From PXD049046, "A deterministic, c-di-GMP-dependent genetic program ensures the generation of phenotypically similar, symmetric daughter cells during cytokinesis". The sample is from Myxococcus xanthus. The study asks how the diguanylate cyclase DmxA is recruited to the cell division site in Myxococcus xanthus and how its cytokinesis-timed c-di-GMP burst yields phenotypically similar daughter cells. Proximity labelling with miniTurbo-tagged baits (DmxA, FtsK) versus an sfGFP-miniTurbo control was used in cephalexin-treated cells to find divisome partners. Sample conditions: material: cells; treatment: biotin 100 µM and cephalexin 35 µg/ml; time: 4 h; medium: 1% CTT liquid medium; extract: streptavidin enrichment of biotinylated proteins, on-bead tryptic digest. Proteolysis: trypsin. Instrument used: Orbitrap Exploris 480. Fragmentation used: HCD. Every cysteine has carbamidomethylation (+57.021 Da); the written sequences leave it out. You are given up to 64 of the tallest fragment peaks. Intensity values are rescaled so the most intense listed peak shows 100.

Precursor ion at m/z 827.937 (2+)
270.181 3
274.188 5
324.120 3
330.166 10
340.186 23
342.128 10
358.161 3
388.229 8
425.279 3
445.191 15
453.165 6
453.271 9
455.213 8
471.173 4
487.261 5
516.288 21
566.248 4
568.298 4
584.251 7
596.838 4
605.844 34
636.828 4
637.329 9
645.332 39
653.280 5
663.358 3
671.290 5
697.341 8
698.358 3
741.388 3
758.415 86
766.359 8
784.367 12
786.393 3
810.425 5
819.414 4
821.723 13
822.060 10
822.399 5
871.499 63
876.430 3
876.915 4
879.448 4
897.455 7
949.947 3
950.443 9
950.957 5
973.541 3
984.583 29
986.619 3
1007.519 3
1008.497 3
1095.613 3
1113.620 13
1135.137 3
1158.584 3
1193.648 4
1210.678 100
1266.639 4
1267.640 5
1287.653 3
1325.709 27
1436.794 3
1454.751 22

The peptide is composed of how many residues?
The peptide has 14 residues.

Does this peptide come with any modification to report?
The answer is no.

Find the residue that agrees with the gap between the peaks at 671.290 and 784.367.
Between the peaks lies a gap of 113.077, matching leucine or isoleucine (L/I), for which the residue mass is 113.084.

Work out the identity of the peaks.
274.188 y2 | 324.120 internal EDP-H2O | 330.166 b3 | 340.186 internal PEL | 342.128 internal EDP | 358.161 internal IED | 388.229 y3 | 445.191 b4 | 453.271 internal PELI | 455.213 internal IEDP | 471.173 internal EDPE | 516.288 y4 | 596.838 y10-H2O(2+) | 605.844 y10(2+) | 645.332 y5 | 653.280 b6-H2O | 663.358 y11(2+) | 671.290 b6 | 741.388 y6-NH3 | 758.415 y6 | 766.359 b7-H2O | 784.367 b7 | 871.499 y7 | 879.448 b8-H2O | 897.455 b8 | 984.583 y8 | 1095.613 y9-H2O | 1113.620 y9 | 1193.648 y10-NH3 | 1210.678 y10 | 1267.640 b11 | 1325.709 y11 | 1454.751 y12

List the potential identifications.
SIEDPELILEQNVR
Estimated confidence: confident

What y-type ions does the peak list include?
y2, y3, y4, y5, y6, y7, y8, y9, y10, y11 and y12.

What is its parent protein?
PspA/IM30 family protein (BHS09_28545, A0AAE6KUN0), residues 19 to 32; the same sequence is also encoded elsewhere (other genes: 1).

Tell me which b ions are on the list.
b3, b4, b6, b7, b8 and b11.

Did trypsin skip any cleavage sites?
None present.